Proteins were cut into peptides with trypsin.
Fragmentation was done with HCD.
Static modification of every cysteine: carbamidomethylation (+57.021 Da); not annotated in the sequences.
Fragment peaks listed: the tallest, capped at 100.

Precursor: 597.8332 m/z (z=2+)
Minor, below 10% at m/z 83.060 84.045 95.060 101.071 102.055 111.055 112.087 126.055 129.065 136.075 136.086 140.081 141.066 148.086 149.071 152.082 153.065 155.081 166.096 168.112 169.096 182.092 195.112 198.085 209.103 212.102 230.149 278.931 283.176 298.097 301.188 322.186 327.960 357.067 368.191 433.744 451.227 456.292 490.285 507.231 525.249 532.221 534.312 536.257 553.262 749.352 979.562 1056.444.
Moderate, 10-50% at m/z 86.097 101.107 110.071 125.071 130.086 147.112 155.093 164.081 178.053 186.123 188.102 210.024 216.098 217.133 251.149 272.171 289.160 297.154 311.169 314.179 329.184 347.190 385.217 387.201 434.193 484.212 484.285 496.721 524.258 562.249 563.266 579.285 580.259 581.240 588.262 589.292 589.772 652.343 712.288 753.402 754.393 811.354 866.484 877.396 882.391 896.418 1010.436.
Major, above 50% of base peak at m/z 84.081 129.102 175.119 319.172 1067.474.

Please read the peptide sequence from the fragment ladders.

The neutral mass is 1193.652 Da for the 2+ precursor at m/z 597.8332.

Starting from water plus a proton (19.018), the y series reads from the C-terminus:
y1 175.119: +156.101 = R
y3 387.201: +212.082 = a gap that may be D + P (this step gives no order)
y4 524.258: +137.057 = H
y5 652.343: +128.085 = K
y6 753.402: +101.059 = T
y7 866.484: +113.082 = L/I
y8 979.562: +113.078 = L/I
Gap between the last y ion and the whole peptide (MH+): 215.10 = a gap that may be N + T, or Q + S (this step gives no order)

b fragments, read from the N-terminus, starting with one proton (1.007):
b2 216.098: +215.091 = a gap that may be N + T, or Q + S (this step gives no order)
b3 329.184: +113.086 = L/I

Sequence with mass gaps: {215.091}LLTKH{212.082}R. L = Leu or Ile.

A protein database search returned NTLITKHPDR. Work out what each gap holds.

NT weighs 215.091, for the gap of 215.091.
PD weighs 212.080, for the gap of 212.082.
Whole peptide: calculated 1193.652 Da, measured 1193.652.

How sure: near certain, 99%
Annotated peaks:
* 175.119 = y1
* 387.201 = y3
* 524.258 = y4
* 652.343 = y5
* 753.402 = y6
* 866.484 = y7
* 433.744 = y7++
* 979.562 = y8
* 490.285 = y8++
* 216.098 = b2
* 329.184 = b3
* 507.231 = y4-NH3
* 368.191 = y6-H2O++
* 198.085 = b2-H2O
* 311.169 = b3-H2O
* 188.102 = a2
* 301.188 = a3
* 84.081 = imm. K-NH3
* 86.097 = imm. L/I
* 101.107 = imm. K
* 110.071 = imm. H
* 112.087 = imm. R-NH3
Probable second peptide in the scan: KGQAVDYDGSR, charge 2, m/z 598.29; its peaks: b2 186.123, y3 319.172, b4 385.217, b5 484.285, y6 712.288, y7 811.354, y8 882.391, y10 1067.474